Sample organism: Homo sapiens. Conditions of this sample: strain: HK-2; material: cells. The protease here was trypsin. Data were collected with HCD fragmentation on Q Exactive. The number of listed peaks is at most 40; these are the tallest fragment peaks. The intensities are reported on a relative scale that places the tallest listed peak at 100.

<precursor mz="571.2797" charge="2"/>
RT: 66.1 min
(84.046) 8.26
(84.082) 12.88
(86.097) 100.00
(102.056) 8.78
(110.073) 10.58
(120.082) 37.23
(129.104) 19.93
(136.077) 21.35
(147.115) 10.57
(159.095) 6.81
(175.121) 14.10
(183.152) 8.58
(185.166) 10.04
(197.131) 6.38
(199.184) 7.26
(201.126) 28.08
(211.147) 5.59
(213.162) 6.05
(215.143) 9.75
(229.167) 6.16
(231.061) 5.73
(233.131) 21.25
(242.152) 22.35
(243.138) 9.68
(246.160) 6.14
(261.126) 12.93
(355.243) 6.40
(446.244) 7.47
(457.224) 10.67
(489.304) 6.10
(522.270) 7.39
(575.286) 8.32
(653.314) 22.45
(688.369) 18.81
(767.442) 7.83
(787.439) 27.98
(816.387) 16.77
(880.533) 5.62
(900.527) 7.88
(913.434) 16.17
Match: DIPYMFEAR 99%
PTMs: none | Chemical formula: C52H76N12O15S | Theoretical neutral mass: 1140.5274 Da | Mass error: +15.3 ppm | Share of listed intensity explained: 59% | Source protein: Staphylococcal nuclease domain-containing protein 1 (SND1, Q7KZF4) | Position in protein: 395-403 | Neutral mass: 1140.545 Da | Termini: one end was not made by the enzyme | Order not fixed by the main ion series: D1-I2, F6-E7
Annotation: imm. E-18 = 84.05; imm. L/I = 86.10; imm. E = 102.06; imm. F = 120.08; imm. Y = 136.08; y1 = 175.12; internal-IP-28 = 183.15; a2 = 201.13; internal-IP = 211.15; internal-PY-28 = 233.13; y2 = 246.16; internal-PY = 261.13; y7^2 = 457.22; y4 = 522.27; y5 = 653.31; y6 = 816.39; y7 = 913.43